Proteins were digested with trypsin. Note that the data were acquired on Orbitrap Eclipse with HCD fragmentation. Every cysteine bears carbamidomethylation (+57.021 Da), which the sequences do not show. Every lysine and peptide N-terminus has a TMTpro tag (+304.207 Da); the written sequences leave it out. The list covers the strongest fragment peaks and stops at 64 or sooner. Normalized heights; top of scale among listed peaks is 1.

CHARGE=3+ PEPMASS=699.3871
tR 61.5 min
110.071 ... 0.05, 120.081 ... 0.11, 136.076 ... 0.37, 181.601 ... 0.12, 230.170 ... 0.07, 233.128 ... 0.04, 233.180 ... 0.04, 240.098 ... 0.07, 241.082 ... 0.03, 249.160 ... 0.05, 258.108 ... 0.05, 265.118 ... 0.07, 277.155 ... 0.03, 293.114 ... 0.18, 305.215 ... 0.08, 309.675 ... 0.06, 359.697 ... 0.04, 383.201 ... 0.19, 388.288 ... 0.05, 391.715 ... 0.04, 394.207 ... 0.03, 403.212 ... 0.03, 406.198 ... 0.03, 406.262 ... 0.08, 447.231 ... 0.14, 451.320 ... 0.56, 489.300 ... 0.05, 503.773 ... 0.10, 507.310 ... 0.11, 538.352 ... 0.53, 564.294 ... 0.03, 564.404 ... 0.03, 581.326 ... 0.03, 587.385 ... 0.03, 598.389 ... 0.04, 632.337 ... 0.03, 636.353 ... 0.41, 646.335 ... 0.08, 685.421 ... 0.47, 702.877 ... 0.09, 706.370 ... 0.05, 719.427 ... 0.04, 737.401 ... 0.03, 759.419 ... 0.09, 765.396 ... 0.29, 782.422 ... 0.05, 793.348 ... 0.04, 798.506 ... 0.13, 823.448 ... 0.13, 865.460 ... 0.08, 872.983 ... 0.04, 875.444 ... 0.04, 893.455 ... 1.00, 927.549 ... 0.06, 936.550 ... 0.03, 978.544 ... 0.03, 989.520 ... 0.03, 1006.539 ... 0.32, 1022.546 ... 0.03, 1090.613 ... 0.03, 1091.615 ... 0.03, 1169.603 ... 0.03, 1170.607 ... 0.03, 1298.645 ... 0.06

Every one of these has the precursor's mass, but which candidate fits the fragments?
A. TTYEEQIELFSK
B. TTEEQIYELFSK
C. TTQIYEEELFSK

B, which is TTEEQIYELFSK.

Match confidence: 99%
Annotation: 120.081 [immonium F]; 136.076 [immonium Y]; 240.098 [internal EQ-18]; 249.160 [internal IY-28]; 258.108 [internal EQ]; 265.118 [internal YE-28]; 277.155 [internal IY]; 293.114 [internal YE]; 305.215 [cleaved tag]; 406.198 [internal IYE]; 406.262 [b1]; 451.320 [y1]; 489.300 [b2-18]; 507.310 [b2]; 538.352 [y2]; 636.353 [b3]; 685.421 [y3]; 737.401 [a4]; 765.396 [b4]; 798.506 [y4]; 865.460 [a5]; 875.444 [b5-18]; 893.455 [b5]; 927.549 [y5]; 978.544 [a6]; 989.520 [b6-17]; 1006.539 [b6]; 1090.613 [y6]; 1091.615 [y6 M+1]; 1169.603 [b7]; 1170.607 [b7 M+1]; 1298.645 [b8]